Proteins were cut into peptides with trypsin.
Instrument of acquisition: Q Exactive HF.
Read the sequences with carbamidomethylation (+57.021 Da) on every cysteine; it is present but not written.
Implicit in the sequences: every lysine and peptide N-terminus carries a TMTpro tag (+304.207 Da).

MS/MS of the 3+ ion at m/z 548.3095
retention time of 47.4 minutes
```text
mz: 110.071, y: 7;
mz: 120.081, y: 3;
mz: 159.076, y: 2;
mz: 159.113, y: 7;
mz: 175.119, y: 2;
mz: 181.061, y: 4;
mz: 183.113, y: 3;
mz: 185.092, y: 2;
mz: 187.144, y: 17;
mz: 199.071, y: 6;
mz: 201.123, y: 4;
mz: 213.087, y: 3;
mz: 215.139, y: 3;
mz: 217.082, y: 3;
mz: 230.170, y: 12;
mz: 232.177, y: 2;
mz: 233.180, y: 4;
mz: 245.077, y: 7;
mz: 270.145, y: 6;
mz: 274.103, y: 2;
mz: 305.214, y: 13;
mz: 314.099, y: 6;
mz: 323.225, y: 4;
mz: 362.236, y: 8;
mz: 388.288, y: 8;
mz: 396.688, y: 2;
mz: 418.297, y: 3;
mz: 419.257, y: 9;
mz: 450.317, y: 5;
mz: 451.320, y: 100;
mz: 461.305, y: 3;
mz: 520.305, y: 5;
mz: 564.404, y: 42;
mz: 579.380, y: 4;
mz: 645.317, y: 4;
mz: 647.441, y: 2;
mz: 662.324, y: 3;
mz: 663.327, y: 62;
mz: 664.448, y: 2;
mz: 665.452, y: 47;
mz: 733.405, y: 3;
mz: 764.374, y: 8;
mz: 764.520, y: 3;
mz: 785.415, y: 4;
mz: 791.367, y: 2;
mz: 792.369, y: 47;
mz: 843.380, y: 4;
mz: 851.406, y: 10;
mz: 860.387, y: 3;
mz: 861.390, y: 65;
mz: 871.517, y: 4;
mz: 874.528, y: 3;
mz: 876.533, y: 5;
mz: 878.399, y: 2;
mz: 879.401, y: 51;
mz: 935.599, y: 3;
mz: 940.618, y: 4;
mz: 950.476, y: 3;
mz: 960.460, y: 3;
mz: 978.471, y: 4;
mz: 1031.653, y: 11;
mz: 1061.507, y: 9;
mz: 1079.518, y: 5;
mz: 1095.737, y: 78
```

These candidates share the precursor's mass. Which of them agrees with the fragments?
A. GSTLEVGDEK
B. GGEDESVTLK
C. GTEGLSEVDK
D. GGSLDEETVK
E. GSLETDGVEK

B fits best. The b and y ions that match come to 2 for A, 11 for B, 2 for C, 3 for D and 2 for E.

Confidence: secure, 99%
Peak labels: [(183.113, "internal VT-H2O"), (187.144, "internal TL-CO"), (199.071, "internal ES-H2O"), (201.123, "internal VT"), (215.139, "internal TL"), (217.082, "internal ES"), (245.077, "internal ED"), (305.214, "whole tag"), (362.236, "b1"), (419.257, "b2"), (451.320, "y1"), (520.305, "a3"), (564.404, "y2"), (645.317, "b4-H2O"), (647.441, "y3-H2O"), (663.327, "b4"), (665.452, "y3"), (764.374, "a5"), (764.520, "y4"), (792.369, "b5"), (851.406, "a6"), (861.390, "b6-H2O"), (879.401, "b6"), (950.476, "a7"), (960.460, "b7-H2O"), (978.471, "b7"), (1061.507, "b8-H2O"), (1079.518, "b8")]